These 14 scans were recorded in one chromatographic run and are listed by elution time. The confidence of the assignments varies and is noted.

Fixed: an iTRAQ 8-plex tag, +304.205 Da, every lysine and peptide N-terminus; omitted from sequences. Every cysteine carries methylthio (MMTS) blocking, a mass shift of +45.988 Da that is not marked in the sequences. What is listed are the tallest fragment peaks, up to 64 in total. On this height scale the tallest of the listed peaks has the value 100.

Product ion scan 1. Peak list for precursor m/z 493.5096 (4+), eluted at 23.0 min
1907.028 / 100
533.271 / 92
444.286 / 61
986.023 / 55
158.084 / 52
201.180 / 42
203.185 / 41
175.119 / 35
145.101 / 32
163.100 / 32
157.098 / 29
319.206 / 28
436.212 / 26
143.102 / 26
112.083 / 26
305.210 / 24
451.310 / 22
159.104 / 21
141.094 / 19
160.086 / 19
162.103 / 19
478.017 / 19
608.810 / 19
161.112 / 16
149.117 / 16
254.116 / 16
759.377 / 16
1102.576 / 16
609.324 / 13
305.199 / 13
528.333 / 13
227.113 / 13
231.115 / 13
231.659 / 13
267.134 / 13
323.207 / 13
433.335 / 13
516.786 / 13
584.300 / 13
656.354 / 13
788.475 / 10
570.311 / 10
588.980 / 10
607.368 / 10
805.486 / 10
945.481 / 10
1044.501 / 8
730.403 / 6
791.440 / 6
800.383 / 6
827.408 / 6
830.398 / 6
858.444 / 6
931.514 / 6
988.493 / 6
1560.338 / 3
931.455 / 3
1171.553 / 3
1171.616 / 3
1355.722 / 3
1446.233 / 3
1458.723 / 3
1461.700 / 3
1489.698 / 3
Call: RM(+15.99)FGGPGTASRPSSSR
Reliability: 90%
Formula: C74[13C]7H135N28[15N]O26S; Theoretical neutral mass: 1970.0059 Da; Mass error: +1.7 ppm; From protein: Vimentin (VIM, P08670); Location: 13-28; Protein's organism: Homo sapiens
Identified fragments: 175.119 is y(1); 436.212 is y(4); 533.271 is y(5); 267.134 is y(5)^2; 1102.576 is y(11); 608.810 is y(13)^2; 759.377 is y(7)-NH3; 830.398 is y(8)-NH3; 931.455 is y(9)-NH3; 988.493 is y(10)-NH3

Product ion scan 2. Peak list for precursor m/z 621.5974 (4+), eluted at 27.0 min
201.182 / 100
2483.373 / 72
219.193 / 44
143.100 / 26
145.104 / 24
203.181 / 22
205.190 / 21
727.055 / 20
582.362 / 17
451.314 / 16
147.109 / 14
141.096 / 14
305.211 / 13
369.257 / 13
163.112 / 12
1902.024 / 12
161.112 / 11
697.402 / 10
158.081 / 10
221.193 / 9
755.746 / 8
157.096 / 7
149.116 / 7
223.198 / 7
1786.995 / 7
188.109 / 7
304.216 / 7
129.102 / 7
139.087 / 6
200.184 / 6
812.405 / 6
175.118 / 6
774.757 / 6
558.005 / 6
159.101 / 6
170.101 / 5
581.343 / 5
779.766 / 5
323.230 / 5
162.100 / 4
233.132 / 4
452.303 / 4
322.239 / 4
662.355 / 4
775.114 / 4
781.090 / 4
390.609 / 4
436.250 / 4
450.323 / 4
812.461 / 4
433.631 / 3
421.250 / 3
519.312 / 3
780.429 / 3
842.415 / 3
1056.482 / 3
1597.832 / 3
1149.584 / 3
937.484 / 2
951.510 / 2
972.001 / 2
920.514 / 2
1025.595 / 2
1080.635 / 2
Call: KKEEEDDDMK
Reliability: 90%
Formula: C78[13C]28H179N25[15N]4O35S; Theoretical neutral mass: 2482.3660 Da; Mass error: -2.2 ppm; From protein: Charged multivesicular body protein 4b (CHMP4B, Q9H444); Location: 206-215; Protein's organism: Homo sapiens
Identified fragments: 451.314 is y(1); 582.362 is y(2); 812.405 is y(4); 1056.482 is y(6); 369.257 is b(1)^2; 390.609 is b(2)^3; 433.631 is b(3)^3; 558.005 is b(6)^3; 1786.995 is b(7); 1902.024 is b(8); 951.510 is b(8)^2; 2483.373 is precursor; 305.211 is tag ion

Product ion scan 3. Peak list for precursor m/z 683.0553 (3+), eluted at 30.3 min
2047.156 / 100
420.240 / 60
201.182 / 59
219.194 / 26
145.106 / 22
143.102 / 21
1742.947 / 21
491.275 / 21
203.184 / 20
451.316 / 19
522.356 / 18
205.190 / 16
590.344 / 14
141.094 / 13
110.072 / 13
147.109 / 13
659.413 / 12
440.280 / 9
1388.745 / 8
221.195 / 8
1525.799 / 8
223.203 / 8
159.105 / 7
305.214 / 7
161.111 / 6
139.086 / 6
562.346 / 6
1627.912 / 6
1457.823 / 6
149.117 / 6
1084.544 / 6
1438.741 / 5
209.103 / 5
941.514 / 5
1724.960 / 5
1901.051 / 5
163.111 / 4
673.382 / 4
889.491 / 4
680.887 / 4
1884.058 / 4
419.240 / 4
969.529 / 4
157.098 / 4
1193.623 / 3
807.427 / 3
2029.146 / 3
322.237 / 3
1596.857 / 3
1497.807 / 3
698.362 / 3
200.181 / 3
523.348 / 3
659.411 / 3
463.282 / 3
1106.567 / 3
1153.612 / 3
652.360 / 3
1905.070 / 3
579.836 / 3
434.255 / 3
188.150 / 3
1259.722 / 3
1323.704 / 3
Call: LLEQGTLAEEHAK
Reliability: 45%
Identified fragments: 451.316 is y(1); 522.356 is y(2); 659.413 is y(3); 1259.722 is b(9); 1388.745 is b(10); 1525.799 is b(11); 1596.857 is b(12); 2047.156 is precursor; 110.072 is immonium H; 305.214 is tag ion

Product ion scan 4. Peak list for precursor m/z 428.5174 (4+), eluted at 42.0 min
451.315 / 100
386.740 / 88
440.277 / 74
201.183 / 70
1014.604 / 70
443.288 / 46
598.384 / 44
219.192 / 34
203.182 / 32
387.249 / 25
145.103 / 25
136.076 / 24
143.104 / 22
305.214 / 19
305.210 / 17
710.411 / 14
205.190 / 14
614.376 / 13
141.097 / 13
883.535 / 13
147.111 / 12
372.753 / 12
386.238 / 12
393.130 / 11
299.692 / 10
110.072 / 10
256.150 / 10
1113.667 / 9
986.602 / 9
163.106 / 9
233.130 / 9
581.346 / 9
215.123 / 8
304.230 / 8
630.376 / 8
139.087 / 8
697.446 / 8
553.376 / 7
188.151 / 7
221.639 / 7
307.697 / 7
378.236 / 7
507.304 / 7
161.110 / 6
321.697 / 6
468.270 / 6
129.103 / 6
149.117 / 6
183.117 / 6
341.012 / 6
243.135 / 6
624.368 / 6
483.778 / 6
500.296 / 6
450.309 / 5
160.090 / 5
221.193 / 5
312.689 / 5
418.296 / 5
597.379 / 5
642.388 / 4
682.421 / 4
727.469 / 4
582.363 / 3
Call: HSLLQTLYK
Reliability: 90%
Formula: C65[13C]14H131N19[15N]2O20; Theoretical neutral mass: 1710.0290 Da; Mass error: +6.7 ppm; From protein: Ran GTPase-activating protein 1 (RANGAP1, P46060); Location: 578-586; Protein's organism: Homo sapiens
Identified fragments: 451.315 is y(1); 614.376 is y(2); 307.697 is y(2)^2; 727.469 is y(3); 221.639 is b(1)^2; 642.388 is b(3); 321.697 is b(3)^2; 378.236 is b(4)^2; 883.535 is b(5); 256.150 is b(2)-H2O^2; 624.368 is b(3)-H2O; 312.689 is b(3)-H2O^2; 483.778 is b(6)-H2O^2; 110.072 is immonium H; 136.076 is immonium Y; 305.214 is tag ion

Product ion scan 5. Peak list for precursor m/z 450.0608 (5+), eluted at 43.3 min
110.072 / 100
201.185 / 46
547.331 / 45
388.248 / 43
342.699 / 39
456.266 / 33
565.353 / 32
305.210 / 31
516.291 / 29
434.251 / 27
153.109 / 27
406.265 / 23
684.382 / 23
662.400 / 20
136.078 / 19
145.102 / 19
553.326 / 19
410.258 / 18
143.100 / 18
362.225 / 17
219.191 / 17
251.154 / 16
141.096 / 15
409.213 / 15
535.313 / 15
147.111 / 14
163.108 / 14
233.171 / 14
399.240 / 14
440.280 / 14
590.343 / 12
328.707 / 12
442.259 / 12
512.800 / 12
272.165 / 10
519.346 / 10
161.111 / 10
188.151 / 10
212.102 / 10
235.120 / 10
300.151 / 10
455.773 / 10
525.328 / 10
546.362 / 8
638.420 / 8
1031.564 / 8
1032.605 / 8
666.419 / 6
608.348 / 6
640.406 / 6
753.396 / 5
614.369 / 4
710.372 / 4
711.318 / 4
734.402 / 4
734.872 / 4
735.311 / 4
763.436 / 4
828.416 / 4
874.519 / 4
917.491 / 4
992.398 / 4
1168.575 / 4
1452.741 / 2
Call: TFIIGELHPDDRPK
Reliability: 90%
Formula: C88[13C]14H164N26[15N]2O28; Theoretical neutral mass: 2245.2680 Da; Mass error: -0.2 ppm; From protein: Cytochrome b5 (CYB5A, P00167); Location: 78-91; Protein's organism: Homo sapiens
Identified fragments: 410.258 is y(4)^2; 1031.564 is y(6); 516.291 is y(6)^2; 734.402 is y(10)^2; 406.265 is b(1); 553.326 is b(2); 666.419 is b(3); 608.348 is b(8)^2; 917.491 is y(5)-NH3; 535.313 is b(2)-H2O; 525.328 is a(2); 638.420 is a(3); 110.072 is immonium H

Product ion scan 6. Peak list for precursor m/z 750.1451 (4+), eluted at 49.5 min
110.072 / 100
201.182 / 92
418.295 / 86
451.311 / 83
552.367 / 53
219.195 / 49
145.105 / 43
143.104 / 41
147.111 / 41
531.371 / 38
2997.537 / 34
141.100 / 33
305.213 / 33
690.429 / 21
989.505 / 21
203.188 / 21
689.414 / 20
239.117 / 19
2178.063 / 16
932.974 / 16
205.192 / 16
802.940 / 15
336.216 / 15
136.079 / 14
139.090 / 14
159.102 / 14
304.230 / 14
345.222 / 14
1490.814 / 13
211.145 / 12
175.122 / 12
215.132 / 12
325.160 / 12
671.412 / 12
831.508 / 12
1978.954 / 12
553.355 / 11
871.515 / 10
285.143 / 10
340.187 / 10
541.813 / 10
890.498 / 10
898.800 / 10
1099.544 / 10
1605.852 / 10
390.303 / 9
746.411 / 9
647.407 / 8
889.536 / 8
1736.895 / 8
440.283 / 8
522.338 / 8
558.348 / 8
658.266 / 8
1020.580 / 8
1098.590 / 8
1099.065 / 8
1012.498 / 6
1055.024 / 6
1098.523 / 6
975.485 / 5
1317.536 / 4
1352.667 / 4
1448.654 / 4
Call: LLEGEESRLESGMQNMSIHTK
Reliability: 90%
Formula: C112[13C]14H213N35[15N]2O42S2; Theoretical neutral mass: 2996.5521 Da; Mass error: -0.3 ppm; From protein: Keratin, type II cytoskeletal 8 (KRT8, P05787); Location: 394-414; Protein's organism: Homo sapiens
Identified fragments: 451.311 is y(1); 552.367 is y(2); 689.414 is y(3); 345.222 is y(3)^2; 889.536 is y(5); 1020.580 is y(6); 418.295 is b(1); 531.371 is b(2); 802.940 is b(12)^2; 989.505 is b(15)^2; 1055.024 is b(16)^2; 1098.523 is b(17)^2; 671.412 is y(3)-H2O; 336.216 is y(3)-H2O^2; 871.515 is y(5)-H2O; 2178.063 is b(17)-H2O; 390.303 is a(1); 2997.537 is precursor; 110.072 is immonium H; 305.213 is tag ion

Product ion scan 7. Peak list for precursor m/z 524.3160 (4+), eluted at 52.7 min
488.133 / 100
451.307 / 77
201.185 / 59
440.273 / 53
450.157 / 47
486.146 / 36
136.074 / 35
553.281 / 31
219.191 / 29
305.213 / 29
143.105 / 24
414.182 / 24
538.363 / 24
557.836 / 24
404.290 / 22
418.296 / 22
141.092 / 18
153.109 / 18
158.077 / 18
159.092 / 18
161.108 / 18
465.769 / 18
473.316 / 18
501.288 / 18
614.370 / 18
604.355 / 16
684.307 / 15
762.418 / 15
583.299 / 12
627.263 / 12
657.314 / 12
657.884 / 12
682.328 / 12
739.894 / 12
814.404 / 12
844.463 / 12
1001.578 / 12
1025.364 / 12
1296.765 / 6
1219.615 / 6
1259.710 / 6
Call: SGRDPLAILSEISK
Reliability: 90%
Formula: C78[13C]14H160N24[15N]2O28; Theoretical neutral mass: 2093.2306 Da; Mass error: +2.1 ppm; From protein: Cdc42-interacting protein 4 (TRIP10, Q15642); Location: 354-367; Protein's organism: Homo sapiens
Identified fragments: 465.769 is b(6)^2; 1001.578 is b(7); 501.288 is b(7)^2; 557.836 is b(8)^2; 614.370 is b(9)^2; 657.884 is b(10)^2; 1296.765 is b(10)-H2O; 305.213 is tag ion

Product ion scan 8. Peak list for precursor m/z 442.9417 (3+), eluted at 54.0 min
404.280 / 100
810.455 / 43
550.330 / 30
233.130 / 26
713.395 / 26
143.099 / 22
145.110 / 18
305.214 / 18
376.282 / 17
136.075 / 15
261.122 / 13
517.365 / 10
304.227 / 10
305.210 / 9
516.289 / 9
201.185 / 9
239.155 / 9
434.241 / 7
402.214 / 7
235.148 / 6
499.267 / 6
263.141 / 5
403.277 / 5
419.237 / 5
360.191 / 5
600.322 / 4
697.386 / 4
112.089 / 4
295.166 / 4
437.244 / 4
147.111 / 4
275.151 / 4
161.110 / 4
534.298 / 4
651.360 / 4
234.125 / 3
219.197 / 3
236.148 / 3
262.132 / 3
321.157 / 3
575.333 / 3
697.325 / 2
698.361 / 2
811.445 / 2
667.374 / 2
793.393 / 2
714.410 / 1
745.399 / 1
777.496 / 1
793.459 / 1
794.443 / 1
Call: VIPYVRYL
Reliability: 98%
Formula: C58[13C]7H103N14[15N]O14; Theoretical neutral mass: 1325.8014 Da; Mass error: +1.4 ppm; From protein: Alpha-S2-casein (CSN1S2, P02663); Location: 215-222; Protein's organism: Bos taurus
Identified fragments: 295.166 is y(2); 550.330 is y(4); 713.395 is y(5); 810.455 is y(6); 404.280 is b(1); 517.365 is b(2); 777.496 is b(4); 434.241 is y(3)-NH3; 376.282 is a(1); 233.130 is internal PY-CO; 261.122 is internal PY; 263.141 is internal YV; 360.191 is internal PYV; 419.237 is internal YVR; 516.289 is internal PYVR; 136.075 is immonium Y; 305.214 is tag ion

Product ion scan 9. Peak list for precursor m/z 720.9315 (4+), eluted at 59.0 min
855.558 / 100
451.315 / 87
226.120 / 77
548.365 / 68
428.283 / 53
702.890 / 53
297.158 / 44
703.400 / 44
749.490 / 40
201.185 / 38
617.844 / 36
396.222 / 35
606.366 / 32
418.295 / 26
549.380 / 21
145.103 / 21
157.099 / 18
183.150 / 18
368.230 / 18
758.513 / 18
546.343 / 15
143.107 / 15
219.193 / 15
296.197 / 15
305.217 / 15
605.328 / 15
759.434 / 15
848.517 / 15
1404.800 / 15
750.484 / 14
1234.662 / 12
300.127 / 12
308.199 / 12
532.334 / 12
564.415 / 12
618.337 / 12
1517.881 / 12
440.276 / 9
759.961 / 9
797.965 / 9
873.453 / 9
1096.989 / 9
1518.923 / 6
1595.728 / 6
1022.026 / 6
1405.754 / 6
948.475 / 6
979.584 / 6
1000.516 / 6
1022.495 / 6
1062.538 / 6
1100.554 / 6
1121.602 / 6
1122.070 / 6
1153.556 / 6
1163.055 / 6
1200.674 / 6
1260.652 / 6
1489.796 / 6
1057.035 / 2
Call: RPLEATFDLGIPQAVLPPLPK
Reliability: 90%
Formula: C121[13C]14H222N32[15N]2O34; Theoretical neutral mass: 2879.7098 Da; Mass error: -4.5 ppm; From protein: Muscleblind-like protein 1 (MBNL1, Q9NR56); Location: 279-299; Protein's organism: Homo sapiens
Identified fragments: 451.315 is y(1); 548.365 is y(2); 758.513 is y(4); 855.558 is y(5); 428.283 is y(5)^2; 1234.662 is b(8); 617.844 is b(8)^2; 1404.800 is b(10); 702.890 is b(10)^2; 1517.881 is b(11); 759.434 is b(11)^2; 297.158 is internal PQA; 396.222 is internal GIPQ

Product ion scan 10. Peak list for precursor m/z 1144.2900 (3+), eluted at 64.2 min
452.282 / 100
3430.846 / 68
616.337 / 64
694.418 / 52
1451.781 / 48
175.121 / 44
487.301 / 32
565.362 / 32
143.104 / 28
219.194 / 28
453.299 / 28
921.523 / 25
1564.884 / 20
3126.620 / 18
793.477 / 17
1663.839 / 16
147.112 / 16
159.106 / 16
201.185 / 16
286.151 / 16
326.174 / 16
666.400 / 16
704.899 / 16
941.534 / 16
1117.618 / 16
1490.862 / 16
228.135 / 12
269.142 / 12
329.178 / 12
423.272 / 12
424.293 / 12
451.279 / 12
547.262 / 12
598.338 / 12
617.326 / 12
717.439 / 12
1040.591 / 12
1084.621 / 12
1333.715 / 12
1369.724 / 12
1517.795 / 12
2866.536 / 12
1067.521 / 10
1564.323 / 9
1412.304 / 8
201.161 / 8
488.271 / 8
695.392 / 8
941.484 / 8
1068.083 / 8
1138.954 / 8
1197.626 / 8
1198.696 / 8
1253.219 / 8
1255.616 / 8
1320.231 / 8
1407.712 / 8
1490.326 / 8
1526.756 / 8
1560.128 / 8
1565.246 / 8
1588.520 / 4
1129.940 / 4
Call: FLEVQYLTGGLIEPDTPGRVPLDEALQR
Reliability: 90%
Formula: C148[13C]7H248N39[15N]O47; Theoretical neutral mass: 3429.8451 Da; Mass error: +0.9 ppm; From protein: Plectin (PLEC, Q15149); Location: 4524-4551; Protein's organism: Homo sapiens
Identified fragments: 175.121 is y(1); 487.301 is y(4); 616.337 is y(5); 1040.591 is y(9); 1451.781 is y(13); 2866.536 is y(26); 452.282 is b(1); 565.362 is b(2); 694.418 is b(3); 793.477 is b(4); 921.523 is b(5); 286.151 is y(2)-NH3; 598.338 is y(5)-H2O; 1333.715 is y(12)-NH3; 424.293 is a(1); 666.400 is a(3); 3430.846 is precursor; 228.135 is internal VQ; 326.174 is internal PLD

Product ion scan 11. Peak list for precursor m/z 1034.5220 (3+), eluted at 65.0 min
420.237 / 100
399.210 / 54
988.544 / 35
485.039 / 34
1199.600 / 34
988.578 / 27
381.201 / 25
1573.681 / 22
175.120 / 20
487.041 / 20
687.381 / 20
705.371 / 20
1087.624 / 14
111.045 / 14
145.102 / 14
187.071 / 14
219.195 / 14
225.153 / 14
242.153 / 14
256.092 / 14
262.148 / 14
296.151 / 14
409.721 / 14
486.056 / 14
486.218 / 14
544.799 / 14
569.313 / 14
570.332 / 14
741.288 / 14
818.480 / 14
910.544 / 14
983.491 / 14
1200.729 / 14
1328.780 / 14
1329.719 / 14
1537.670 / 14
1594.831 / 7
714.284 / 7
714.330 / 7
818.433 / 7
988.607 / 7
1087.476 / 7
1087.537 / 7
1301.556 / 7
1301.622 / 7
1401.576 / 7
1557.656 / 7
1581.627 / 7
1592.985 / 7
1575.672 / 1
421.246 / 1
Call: DPTSLLGVLQAEADSTSEGLEDAVHSR
Reliability: 90%
Formula: C123[13C]7H213N36[15N]O50; Theoretical neutral mass: 3100.5467 Da; Mass error: -0.8 ppm; From protein: Inverted formin-2 (INF2, Q27J81); Location: 1133-1159; Protein's organism: Homo sapiens
Identified fragments: 175.120 is y(1); 262.148 is y(2); 399.210 is y(3); 569.313 is y(5); 983.491 is y(9); 1573.681 is y(15); 420.237 is b(1); 705.371 is b(4); 988.578 is b(7); 1087.624 is b(8); 1200.729 is b(9); 1328.780 is b(10); 381.201 is y(3)-H2O; 187.071 is internal AD

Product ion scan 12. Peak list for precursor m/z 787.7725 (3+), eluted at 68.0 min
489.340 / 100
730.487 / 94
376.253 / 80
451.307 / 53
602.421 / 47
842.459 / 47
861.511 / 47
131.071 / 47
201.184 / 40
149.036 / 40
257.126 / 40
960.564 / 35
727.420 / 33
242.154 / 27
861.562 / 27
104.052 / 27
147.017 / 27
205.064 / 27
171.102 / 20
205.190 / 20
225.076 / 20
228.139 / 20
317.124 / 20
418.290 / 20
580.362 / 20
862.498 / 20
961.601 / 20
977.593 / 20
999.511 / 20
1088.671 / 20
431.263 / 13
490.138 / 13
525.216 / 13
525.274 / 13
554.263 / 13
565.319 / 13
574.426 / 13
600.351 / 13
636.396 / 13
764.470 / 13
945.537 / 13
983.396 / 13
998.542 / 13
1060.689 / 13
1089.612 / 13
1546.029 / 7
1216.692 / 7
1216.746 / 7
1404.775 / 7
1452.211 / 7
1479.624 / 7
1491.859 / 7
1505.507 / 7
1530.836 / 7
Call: ALLQMVQQFGVDFEK
Reliability: 99%
Formula: C94[13C]14H173N25[15N]2O29S; Theoretical neutral mass: 2360.3024 Da; Mass error: -2.8 ppm; From protein: Dynamin-2 (DNM2, P50570); Location: 328-342; Protein's organism: Homo sapiens
Identified fragments: 580.362 is y(2); 727.420 is y(3); 842.459 is y(4); 998.542 is y(6); 376.253 is b(1); 489.340 is b(2); 602.421 is b(3); 730.487 is b(4); 861.511 is b(5); 1216.692 is b(8); 574.426 is a(3); 104.052 is immonium M

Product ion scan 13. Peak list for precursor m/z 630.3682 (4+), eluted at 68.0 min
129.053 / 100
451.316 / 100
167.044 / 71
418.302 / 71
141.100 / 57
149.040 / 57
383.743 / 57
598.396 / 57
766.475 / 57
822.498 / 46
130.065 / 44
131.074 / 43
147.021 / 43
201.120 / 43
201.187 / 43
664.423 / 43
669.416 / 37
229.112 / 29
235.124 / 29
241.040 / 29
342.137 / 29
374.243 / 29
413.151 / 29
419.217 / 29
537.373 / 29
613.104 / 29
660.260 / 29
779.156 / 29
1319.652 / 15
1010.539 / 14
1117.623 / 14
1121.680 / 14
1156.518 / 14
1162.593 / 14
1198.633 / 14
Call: LFVTGLFSLNQDIPAFK
Reliability: 90%
Formula: C106[13C]14H188N26[15N]2O30; Theoretical neutral mass: 2517.4457 Da; Mass error: -0.8 ppm; From protein: Exportin-1 (XPO1, O14980); Location: 996-1012; Protein's organism: Homo sapiens
Identified fragments: 451.316 is y(1); 598.396 is y(2); 669.416 is y(3); 766.475 is y(4); 383.743 is y(4)^2; 418.302 is b(1); 664.423 is b(3); 822.498 is b(5); 537.373 is a(2)

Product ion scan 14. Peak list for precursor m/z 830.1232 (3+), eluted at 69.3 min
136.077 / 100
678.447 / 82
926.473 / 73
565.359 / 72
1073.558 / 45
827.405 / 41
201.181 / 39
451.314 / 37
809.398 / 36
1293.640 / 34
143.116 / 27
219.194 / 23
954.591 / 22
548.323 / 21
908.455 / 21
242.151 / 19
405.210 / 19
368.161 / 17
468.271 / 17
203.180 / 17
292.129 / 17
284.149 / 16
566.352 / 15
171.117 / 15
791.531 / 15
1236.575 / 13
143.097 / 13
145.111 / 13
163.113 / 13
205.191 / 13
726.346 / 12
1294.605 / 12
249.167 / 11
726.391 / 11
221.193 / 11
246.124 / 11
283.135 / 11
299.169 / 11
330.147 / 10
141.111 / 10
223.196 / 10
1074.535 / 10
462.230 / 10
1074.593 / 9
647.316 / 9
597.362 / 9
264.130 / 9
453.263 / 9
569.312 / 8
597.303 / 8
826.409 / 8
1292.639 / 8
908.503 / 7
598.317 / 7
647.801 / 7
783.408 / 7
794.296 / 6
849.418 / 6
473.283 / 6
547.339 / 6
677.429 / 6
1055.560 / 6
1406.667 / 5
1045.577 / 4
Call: YEETVFYGLQYILNK
Reliability: 99%
Formula: C104[13C]14H178N24[15N]2O32; Theoretical neutral mass: 2487.3511 Da; Mass error: -1.3 ppm; From protein: Nicotinamide phosphoribosyltransferase (NAMPT, P43490); Location: 54-68; Protein's organism: Homo sapiens
Identified fragments: 451.314 is y(1); 565.359 is y(2); 678.447 is y(3); 791.531 is y(4); 954.591 is y(5); 468.271 is b(1); 827.405 is b(4); 926.473 is b(5); 1073.558 is b(6); 1293.640 is b(8); 809.398 is b(4)-H2O; 908.455 is b(5)-H2O; 569.312 is a(2); 242.151 is internal LQ; 292.129 is internal QY; 299.169 is internal GLQ; 368.161 is internal FYG; 405.210 is internal LQY; 136.077 is immonium Y

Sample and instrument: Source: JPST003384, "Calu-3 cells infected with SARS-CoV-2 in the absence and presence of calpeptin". Taxonomy: Homo sapiens. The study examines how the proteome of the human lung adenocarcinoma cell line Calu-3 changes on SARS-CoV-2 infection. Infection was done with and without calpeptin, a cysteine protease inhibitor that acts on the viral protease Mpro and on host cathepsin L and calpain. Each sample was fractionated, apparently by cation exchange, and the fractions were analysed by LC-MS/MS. Protease used: trypsin. Instrument | TripleTOF 5600.